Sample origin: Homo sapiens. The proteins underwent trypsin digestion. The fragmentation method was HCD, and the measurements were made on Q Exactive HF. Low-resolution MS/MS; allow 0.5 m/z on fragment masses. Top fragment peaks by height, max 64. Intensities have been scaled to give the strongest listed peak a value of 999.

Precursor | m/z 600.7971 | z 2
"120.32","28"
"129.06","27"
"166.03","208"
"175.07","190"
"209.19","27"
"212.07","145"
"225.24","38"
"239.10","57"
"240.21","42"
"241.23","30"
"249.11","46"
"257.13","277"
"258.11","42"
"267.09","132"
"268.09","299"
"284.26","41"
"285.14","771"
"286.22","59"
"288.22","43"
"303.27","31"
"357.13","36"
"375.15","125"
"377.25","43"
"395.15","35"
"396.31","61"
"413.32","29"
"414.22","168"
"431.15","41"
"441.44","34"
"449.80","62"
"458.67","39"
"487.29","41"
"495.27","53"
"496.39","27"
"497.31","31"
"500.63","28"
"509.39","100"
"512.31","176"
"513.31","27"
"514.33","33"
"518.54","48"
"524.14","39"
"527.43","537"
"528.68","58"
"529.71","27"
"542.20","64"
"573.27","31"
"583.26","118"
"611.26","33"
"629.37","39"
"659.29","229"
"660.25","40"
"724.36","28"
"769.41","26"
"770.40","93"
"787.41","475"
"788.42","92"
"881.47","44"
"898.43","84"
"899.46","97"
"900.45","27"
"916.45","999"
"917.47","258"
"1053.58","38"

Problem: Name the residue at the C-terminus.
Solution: Residue: arginine (R).

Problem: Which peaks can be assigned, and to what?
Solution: 916.45 (y7); 285.14 (b2); 527.43 (y8++); 787.41 (y6); 268.09 (b2-NH3); 257.13 (a2); 917.47 (y7 isotope); 659.29 (y5); 175.07 (y1); 512.31 (y4); 414.22 (b3); 267.09 (b2-H2O); 375.15 (y3); 899.46 (y7-NH3); 770.40 (y6-NH3); 788.42 (y6 isotope); 898.43 (y7-H2O); 542.20 (b4); 495.27 (y4-NH3); 288.22 (y2); 660.25 (y5 isotope); 524.14 (b4-H2O); 458.67 (y7++); 1053.58 (y8); 357.13 (y3-H2O); 900.45 (y7-NH3 isotope); 513.31 (y4 isotope); 769.41 (y6-H2O)

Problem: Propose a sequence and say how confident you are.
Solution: FHEQFHSLR, probability 99%